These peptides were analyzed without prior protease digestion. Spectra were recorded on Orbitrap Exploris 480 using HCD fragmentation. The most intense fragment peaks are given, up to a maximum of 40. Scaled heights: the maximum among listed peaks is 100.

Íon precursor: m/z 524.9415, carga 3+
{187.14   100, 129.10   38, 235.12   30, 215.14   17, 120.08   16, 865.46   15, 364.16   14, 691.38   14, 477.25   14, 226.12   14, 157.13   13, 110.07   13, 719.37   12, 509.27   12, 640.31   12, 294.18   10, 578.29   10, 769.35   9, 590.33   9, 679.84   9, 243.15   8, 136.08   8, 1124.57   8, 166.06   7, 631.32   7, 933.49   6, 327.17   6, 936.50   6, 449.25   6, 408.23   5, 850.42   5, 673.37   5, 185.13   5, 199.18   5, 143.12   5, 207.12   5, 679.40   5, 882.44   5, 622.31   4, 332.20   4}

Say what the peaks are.
294.18  y2+
509.27  y4+
640.31  y5+
769.35  y6+
882.44  y7+
1124.57  y9+
631.32  y10++
679.84  y11++
215.14  b2+
449.25  b4+
578.29  b5+
691.38  b6+
673.37  b6-H2O+
187.14  a2+
207.12  internal PH-CO
235.12  internal PH
243.15  internal NK
364.16  internal PHE
477.25  internal LPHE
590.33  internal PHEIL
719.37  internal PHEILE
110.07  imm. H
120.08  imm. F

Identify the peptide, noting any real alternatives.
TLPHEILEMTNKF
Match confidence: 0.99

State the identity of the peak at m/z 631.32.
The peak at m/z 631.32 comes from y10++, that is, the last 10 residues (HEILEMTNKF), charge 2+.

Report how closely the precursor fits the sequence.
The theoretical value, m/z 524.9412, yields a relative error of +0.6 ppm.